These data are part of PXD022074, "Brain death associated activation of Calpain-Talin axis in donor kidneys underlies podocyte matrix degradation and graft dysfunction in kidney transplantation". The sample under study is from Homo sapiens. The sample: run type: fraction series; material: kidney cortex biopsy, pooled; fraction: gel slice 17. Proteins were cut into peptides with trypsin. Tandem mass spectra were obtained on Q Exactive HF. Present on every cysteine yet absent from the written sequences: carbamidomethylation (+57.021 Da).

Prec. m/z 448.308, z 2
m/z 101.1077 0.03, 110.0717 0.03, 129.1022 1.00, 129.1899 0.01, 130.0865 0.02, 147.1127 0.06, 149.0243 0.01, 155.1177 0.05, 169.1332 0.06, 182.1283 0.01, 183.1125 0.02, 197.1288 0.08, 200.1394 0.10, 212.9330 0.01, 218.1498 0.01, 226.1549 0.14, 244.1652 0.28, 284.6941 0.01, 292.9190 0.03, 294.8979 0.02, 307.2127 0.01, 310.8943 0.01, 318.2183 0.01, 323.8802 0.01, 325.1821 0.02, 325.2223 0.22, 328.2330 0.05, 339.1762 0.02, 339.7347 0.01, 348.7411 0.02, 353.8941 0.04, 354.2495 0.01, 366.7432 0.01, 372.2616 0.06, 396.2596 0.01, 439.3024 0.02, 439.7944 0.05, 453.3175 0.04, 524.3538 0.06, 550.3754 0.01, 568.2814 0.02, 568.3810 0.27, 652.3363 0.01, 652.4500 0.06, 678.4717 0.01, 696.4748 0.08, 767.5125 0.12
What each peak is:
- y1 +K, 147.1127
- y2 +P, 244.1652
- y3 +K, 372.2616
- y5 +PV, 568.3810
- y5²⁺, 284.6941
- y6 +K, 696.4748
- y6²⁺, 348.7411
- y7 +A, 767.5125
- b2 +KA, 200.1394
- b3 +K, 328.2330
- b5 +PV, 524.3538
- b6 +K, 652.4500
- y1-H2O, 129.1022
- y1-NH3, 130.0865
- y2-H2O, 226.1549
- y3-H2O, 354.2495
- y4-H2O, 453.3175
- b2-H2O, 182.1283
- b2-NH3, 183.1125
- b6-NH3²⁺, 318.2183
- b7-NH3²⁺, 366.7432
- a1, 101.1077
- p-H2O²⁺, 439.3024
- p-NH3²⁺, 439.7944
- int. PV-CO, 169.1332
- int. PV, 197.1288
- int. KPV, 325.2223
- int. AKPV, 396.2596
Assignment: KAKPVKPK, 99%
Modified residues: none
Chemical formula: C42H78N12O9
Matched intensity: 89%
Backbone bonds with an ion: 6 of 7
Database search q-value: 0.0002
Protein: Histone H1.0 (H1-0, P07305)
Residues: 175-182
Precursor neutral mass: 894.601 Da
Order not shown by the fragments: P4-V5